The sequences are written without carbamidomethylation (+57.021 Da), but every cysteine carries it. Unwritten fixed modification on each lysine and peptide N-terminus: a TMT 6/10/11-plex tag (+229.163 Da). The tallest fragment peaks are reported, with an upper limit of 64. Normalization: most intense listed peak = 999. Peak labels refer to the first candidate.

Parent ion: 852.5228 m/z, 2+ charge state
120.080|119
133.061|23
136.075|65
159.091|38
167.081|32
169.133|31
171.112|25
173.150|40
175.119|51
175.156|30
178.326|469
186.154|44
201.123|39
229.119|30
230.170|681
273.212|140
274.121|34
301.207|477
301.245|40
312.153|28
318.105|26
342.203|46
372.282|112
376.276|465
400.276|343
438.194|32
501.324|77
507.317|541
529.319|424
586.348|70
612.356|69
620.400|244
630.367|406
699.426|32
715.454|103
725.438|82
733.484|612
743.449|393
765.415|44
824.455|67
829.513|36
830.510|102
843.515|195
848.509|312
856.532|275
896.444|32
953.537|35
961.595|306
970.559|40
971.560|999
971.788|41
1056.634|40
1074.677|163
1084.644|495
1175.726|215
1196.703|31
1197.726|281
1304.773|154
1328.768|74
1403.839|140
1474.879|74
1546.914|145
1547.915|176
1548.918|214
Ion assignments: b7 (971.560); tag ion (230.170); y4 (733.484); y2 (507.317); b8 (1084.644); b1 (301.207); y1 (376.276); b3 (529.319); b4 (630.367); b5 (743.449); b2 (400.276); y5 (848.509); y6 (961.595); b9 (1197.726); b6 (856.532); y3 (620.400); y8 (1175.726); precursor-H2O++ (843.515); y7 (1074.677); y9 (1304.773); a1 (273.212); y10 (1403.839); a2 (372.282); a5 (715.454); b5-H2O (725.438); a3 (501.324); b10 (1328.768); b4-H2O (612.356); internal LLD (342.203); internal VE-CO (201.123); internal VE (229.119)
Possible peptides:
* AVETLLDLIMK [firm]
Modified residues: only the fixed ones; Precursor mass error: +0.1 ppm; Explained intensity: 79%; Backbone bonds with an ion: 10 of 10; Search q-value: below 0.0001; Source protein: Ras-related protein Rab-27B (RAB27B, O00194); Taxon: Homo sapiens; Order taken from the database: none

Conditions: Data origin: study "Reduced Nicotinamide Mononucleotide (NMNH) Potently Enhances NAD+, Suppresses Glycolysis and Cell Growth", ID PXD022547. The sample derives from Homo sapiens. Proteins extracted in 8 M urea, reduced, alkylated, trypsin digested 14 h, TMT sixplex labelled, pooled, desalted, HPLC fractionated; nano-LC-MS/MS on Orbitrap Fusion Lumos in data-dependent acquisition. Recorded for this sample: material: cultured cells. The peptides come from proteins digested with trypsin. Acquired on Orbitrap Fusion Lumos with HCD.